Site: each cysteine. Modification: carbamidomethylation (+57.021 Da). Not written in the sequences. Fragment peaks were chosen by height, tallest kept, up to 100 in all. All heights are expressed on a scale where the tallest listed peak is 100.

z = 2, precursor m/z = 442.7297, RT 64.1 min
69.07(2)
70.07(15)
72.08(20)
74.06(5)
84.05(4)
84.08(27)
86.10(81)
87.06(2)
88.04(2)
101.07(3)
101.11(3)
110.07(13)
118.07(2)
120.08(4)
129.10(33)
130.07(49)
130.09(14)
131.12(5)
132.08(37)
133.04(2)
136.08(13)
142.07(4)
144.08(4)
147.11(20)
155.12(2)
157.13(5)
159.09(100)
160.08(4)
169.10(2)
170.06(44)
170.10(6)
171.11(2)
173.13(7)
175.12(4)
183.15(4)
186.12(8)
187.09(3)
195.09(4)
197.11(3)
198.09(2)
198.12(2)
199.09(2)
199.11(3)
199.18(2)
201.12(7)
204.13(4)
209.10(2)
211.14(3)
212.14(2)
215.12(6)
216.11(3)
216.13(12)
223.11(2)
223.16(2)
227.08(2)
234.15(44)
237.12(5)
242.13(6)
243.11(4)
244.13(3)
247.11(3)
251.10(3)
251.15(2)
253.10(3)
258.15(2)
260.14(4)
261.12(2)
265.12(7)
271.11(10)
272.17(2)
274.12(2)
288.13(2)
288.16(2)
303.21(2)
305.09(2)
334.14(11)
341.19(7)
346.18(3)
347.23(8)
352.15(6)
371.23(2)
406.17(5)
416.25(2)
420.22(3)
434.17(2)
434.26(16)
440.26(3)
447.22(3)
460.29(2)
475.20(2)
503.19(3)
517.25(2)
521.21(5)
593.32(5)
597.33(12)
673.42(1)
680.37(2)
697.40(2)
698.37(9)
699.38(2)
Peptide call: WTYSISK [99%]
Modified residues: none | Molecular formula: C42H61N9O12 | Calculated monoisotopic mass: 883.4440 Da | Backbone bonds with an ion: 6 of 6 | Observed mass: 883.445 Da
Peaks accounted for: [(147.11, "y1"), (234.15, "y2"), (347.23, "y3"), (434.26, "y4"), (597.33, "y5"), (698.37, "y6"), (288.13, "b2"), (129.10, "y1-H2O"), (130.09, "y1-NH3"), (216.13, "y2-H2O"), (416.25, "y4-H2O"), (680.37, "y6-H2O"), (260.14, "a2"), (288.16, "int SIS"), (334.14, "int TYS-H2O"), (352.15, "int TYS"), (74.06, "imm. T"), (84.08, "imm. K-NH3"), (86.10, "imm. L/I"), (101.11, "imm. K"), (136.08, "imm. Y"), (159.09, "imm. W")]

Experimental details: Sampled organism(s): Homo sapiens. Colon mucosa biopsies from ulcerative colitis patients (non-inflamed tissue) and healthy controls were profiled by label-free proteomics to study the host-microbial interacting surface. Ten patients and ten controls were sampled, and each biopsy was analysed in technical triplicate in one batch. Conditions of this sample: material: colon mucosa biopsy (sigmoid); clinical group: healthy control; method: nanoLC C18, Q Exactive Plus, positive DDA, label-free. Proteins were subjected to digestion with trypsin. The fragments were produced by HCD.